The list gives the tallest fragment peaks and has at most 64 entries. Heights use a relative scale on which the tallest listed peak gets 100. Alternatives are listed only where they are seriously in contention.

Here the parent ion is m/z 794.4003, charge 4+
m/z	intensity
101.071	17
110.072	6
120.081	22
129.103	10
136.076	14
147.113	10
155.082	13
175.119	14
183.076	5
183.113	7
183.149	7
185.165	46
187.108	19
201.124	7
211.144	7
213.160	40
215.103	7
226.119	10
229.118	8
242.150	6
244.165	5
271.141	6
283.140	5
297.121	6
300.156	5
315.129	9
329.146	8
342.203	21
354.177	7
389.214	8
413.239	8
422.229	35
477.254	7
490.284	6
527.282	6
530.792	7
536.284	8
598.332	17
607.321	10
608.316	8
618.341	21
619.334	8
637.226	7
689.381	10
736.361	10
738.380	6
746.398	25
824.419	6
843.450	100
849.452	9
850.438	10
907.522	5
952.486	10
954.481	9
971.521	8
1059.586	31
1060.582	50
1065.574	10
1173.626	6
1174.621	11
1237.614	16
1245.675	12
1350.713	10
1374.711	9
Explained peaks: 147.11 = y1, 389.21 = y4, 536.28 = y5, 607.32 = y6, 736.36 = y7, 849.45 = y8, 1059.59 = y10, 1173.63 = y11, 1374.71 = y26 2+, 129.10 = y1-H2O, 201.12 = y2-NH3, 283.14 = int. ANP, 101.07 = immonium Q, 120.08 = immonium F
Peptide: EEPASGKM[Oxidation]QGTLEDQIISANPLLEAFGNAK
Reliability: 90%
Not ruled out: none
Modifications: oxidation on M8
Molecular formula: C136H220N36O49S
Theoretical neutral mass: 3173.5551 Da
Share of listed intensity explained: 19%
Cleavages seen: 9 of 29
Protein match: Myosin-4 (MYH4, Q9Y623)
Observed mass: 3173.572 Da
Order not fixed by the main ion series: E1-A4, S5-A19, P21-L22, G27-A29

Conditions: Biological source: Homo sapiens. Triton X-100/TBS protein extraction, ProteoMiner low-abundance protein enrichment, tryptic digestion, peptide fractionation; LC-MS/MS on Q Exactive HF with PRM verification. The protease here was trypsin. Ion dissociation was performed by HCD.